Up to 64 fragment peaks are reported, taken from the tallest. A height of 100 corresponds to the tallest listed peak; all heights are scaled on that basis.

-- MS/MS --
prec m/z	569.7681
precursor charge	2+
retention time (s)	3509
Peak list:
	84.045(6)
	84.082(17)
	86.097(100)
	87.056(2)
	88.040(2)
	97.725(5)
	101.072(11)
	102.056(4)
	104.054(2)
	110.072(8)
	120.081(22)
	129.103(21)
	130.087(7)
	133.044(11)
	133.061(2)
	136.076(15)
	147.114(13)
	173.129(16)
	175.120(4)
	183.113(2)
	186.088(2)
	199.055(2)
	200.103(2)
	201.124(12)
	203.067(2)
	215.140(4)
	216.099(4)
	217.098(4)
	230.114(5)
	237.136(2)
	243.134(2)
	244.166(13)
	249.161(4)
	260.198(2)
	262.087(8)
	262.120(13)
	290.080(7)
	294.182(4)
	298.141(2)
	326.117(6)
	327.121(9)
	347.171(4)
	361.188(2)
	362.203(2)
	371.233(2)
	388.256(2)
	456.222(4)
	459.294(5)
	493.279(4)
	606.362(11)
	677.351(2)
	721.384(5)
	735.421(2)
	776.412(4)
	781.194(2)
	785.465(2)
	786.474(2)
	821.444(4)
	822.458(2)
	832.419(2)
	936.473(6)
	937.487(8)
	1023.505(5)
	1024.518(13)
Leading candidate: C(cam)EQDLGAAFK (confidence 0.90)
Calculated mass: 1137.5125 Da | Mass error: +8.1 ppm | Matched intensity: 55% | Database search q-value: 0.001 | Measured neutral mass: 1137.522 Da | Termini: one end was not made by the enzyme
Ion assignments: 86.10 is immonium L/I, 120.08 is immonium F, 129.10 is y1-H2O, 84.08 is immonium K-NH3, 147.11 is y1, 101.07 is immonium Q, 606.36 is y6, 133.04 is a1, 262.09 is a2, 290.08 is b2, 130.09 is y1-NH3, 84.05 is immonium E-H2O, 721.38 is y7, 493.28 is y5, 347.17 is int GAAF, 294.18 is y2, 102.06 is immonium E, 832.42 is y8-NH3, 200.10 is int GAA, 88.04 is immonium D

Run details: Derived from Nematostella vectensis. The sample: material: whole polyps (3 females pooled); strain: North Carolina population; treatment: control (20 °C, normal conditions). Digestion of the proteins employed trypsin. Precursors were fragmented using HCD; instrument: Q Exactive.